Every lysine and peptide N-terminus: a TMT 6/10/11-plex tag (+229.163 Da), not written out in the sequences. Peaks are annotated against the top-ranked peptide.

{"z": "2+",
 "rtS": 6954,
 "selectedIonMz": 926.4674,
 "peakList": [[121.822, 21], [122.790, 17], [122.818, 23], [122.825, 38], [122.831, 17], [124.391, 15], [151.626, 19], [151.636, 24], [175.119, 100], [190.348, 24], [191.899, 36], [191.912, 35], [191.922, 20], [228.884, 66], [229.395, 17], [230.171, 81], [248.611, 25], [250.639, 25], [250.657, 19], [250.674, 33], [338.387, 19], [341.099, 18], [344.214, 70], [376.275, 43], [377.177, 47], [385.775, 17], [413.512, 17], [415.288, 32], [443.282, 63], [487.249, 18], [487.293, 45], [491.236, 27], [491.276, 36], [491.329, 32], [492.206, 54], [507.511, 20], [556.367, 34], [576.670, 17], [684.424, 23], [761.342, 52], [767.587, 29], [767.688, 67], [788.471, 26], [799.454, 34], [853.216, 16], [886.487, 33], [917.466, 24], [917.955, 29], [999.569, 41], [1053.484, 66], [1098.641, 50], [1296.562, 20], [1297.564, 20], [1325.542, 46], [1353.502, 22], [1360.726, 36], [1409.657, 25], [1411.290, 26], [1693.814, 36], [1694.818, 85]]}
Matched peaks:
- y1, 175.119
- whole tag, 230.171
- b1, 344.214
- y3, 377.177
- a2, 415.288
- b2, 443.282
- y4, 492.206
- b3, 556.367
- b4, 684.424
- b5, 799.454
- b6, 886.487
- precursor-18^2, 917.466
- precursor-17^2, 917.955
- b7, 999.569
- y9, 1053.484
- b8, 1098.641
- y11, 1296.562
- y11 iso1, 1297.564
- b10, 1360.726
- y12, 1409.657
Candidates, best first: {"NVIQDSIVFDDSDR": "99%"}
Formula: C76[13C]4H127N20[15N]O29
Precursor mass error: -0.6 ppm
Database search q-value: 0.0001
Precursor neutral mass: 1850.920 Da
Residues the ladder does not order: F9-D10, S12-D13

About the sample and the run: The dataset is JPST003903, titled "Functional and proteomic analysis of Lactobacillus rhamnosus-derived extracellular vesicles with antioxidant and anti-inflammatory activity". Sample from Lacticaseibacillus rhamnosus. Recorded for this sample: strain: BS-Pro-8 (KCTC 15876BP); material: bacterial vesicles (extracellular vesicles and cell-derived vesicles, pooled); method: TMT 6-plex, nano-LC C18, Orbitrap Exploris 480; tmt channels: extracellular vesicles and cell-derived vesicles. The protein sample was treated with trypsin for digestion. Peptide fragmentation: HCD.